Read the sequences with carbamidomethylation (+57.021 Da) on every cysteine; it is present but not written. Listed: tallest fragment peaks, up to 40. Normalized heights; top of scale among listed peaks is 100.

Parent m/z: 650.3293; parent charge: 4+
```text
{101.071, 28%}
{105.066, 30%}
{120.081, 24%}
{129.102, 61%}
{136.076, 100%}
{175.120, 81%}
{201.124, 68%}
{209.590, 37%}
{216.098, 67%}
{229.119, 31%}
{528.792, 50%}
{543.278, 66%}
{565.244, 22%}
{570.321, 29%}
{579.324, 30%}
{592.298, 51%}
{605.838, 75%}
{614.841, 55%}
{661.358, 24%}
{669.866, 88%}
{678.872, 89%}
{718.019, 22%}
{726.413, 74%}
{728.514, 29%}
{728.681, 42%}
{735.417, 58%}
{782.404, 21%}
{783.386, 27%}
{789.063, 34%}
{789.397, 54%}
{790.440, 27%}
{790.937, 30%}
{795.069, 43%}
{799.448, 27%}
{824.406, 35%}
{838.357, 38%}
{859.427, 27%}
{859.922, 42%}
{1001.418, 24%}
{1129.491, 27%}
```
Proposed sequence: SQTDKDYYQLQAILEAERRDR (0.90)
Molecular formula: C110H176N34O39
Theoretical neutral mass: 2597.2834 Da
Precursor error: +1.8 ppm
Matched intensity: 57%
Backbone bonds with an ion: 8 of 20
Taxon: Homo sapiens
Measured neutral mass: 2597.288 Da
Order not shown by the fragments: S1-Q2, T3-Y7, I13-D20
Fragment matches:
175.120: y1
579.324: y9 2+
614.841: y10 2+
678.872: y11 2+
735.417: y12 2+
799.448: y13 2+
795.069: y19 3+
216.098: b2
838.357: b7
1001.418: b8
1129.491: b9
565.244: b9 2+
570.321: y9-H2O 2+
605.838: y10-H2O 2+
669.866: y11-H2O 2+
726.413: y12-H2O 2+
790.440: y13-H2O 2+
790.937: y13-NH3 2+
101.071: Imm-Q
136.076: Imm-Y

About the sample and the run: Biological source: Homo sapiens. Experimental condition: material: cultured breast cancer cells; fraction: 01. For digestion, trypsin was used. Fragmentation used: HCD.